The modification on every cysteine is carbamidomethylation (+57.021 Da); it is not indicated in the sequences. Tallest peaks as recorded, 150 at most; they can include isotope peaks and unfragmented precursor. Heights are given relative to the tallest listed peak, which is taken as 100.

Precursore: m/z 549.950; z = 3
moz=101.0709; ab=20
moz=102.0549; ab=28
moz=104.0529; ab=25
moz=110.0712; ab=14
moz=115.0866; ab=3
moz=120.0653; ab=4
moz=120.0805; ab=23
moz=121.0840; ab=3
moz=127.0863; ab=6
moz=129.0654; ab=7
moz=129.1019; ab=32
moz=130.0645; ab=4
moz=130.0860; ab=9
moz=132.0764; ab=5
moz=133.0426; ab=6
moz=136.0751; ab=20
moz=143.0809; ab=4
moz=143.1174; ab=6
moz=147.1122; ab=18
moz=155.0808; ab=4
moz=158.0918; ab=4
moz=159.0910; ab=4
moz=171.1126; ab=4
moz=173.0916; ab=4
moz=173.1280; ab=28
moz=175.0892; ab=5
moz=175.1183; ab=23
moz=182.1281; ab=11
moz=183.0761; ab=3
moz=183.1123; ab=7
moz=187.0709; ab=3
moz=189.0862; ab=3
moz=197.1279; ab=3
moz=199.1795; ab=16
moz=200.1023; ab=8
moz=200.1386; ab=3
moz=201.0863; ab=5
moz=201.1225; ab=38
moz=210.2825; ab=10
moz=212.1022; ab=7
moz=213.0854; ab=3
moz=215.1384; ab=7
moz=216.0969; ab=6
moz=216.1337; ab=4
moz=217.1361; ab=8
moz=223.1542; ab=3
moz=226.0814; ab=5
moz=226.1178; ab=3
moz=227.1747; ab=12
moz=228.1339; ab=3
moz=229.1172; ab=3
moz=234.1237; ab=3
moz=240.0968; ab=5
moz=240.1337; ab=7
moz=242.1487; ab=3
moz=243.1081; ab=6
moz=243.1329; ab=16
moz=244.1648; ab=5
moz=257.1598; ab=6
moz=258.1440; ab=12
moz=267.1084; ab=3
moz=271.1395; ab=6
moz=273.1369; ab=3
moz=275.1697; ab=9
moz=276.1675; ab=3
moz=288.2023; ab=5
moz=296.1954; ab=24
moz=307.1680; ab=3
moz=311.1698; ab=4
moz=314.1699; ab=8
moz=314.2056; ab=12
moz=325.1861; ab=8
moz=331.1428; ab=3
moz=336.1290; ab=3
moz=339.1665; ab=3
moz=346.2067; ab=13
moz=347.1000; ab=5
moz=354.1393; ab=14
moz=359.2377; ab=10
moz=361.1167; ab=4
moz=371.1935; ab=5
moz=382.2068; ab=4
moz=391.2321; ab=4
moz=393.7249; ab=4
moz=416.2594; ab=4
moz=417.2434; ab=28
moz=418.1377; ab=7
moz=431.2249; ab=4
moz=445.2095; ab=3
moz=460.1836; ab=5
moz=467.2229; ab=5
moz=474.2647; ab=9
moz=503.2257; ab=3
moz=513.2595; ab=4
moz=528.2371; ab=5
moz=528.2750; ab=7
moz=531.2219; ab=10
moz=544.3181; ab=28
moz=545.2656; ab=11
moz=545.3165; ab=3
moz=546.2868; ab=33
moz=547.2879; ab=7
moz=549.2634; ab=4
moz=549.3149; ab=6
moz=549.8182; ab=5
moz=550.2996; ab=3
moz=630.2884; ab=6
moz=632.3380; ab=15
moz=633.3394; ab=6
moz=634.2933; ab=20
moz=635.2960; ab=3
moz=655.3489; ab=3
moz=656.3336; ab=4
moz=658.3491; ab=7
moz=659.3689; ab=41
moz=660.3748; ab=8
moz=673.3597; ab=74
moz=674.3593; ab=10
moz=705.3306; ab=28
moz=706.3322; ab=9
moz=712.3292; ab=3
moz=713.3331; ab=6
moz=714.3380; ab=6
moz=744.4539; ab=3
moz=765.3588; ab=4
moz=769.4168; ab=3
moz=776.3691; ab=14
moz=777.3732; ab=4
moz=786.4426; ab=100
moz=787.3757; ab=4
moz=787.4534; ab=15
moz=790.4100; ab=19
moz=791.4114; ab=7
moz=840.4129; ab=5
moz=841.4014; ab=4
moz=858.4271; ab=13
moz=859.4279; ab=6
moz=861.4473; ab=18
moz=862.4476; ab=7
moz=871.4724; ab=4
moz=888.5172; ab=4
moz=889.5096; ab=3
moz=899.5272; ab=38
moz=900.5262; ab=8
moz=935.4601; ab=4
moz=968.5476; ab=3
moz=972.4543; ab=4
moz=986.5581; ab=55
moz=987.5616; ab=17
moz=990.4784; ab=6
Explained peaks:
  147.1122 y1 +K
  275.1697 y2 +Q
  346.2067 y3 +A
  417.2434 y4 +A
  546.2868 y5 +E
  659.3689 y6 +L
  790.4100 y7 +M
  861.4473 y8 +A
  216.1337 b2 +SK
  431.2249 b4 +NT
  545.2656 b5 +N
  273.1369 b5 2+
  658.3491 b6 +L
  858.4271 b8 +EA
  129.1019 y1-H2O
  130.0860 y1-NH3
  257.1598 y2-H2O
  258.1440 y2-NH3
  528.2750 y5-H2O
  528.2371 b5-NH3
  840.4129 b8-H2O
  841.4014 b8-NH3
  271.1395 int AAQ
  314.1699 int LEA
  445.2095 int LEAM
  101.0709 Q immonium
  102.0549 E immonium
  104.0529 M immonium
  547.2879 y5 M+1
  660.3748 y6 M+1
  791.4114 y7 M+1
  859.4279 b8 M+1
  862.4476 y8 M+1
Sequences that fit:
1. SKNTNLEAMLEAAQK - 0.99
Formula: C68H118N20O25S
Share of listed intensity explained: 28%
Measured neutral mass: 1646.828 Da
Likely interfering peptide: IGCEAVNQAACDLAR, 3+, precursor 549.92. Ions: b2 171.1126, y1 175.1183, b3 331.1428, y3 359.2377, b4 460.1836, y4 474.2647, b5 531.2219, b6 630.2884, y5 634.2933, y6 705.3306, y7 776.3691

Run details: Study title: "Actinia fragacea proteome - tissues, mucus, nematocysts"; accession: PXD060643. Species: Actinia fragacea. Sample details: extract: SDT buffer protein extract, trypsin digest. Proteolysis was carried out with trypsin. Note that the instrument was Q Exactive HF.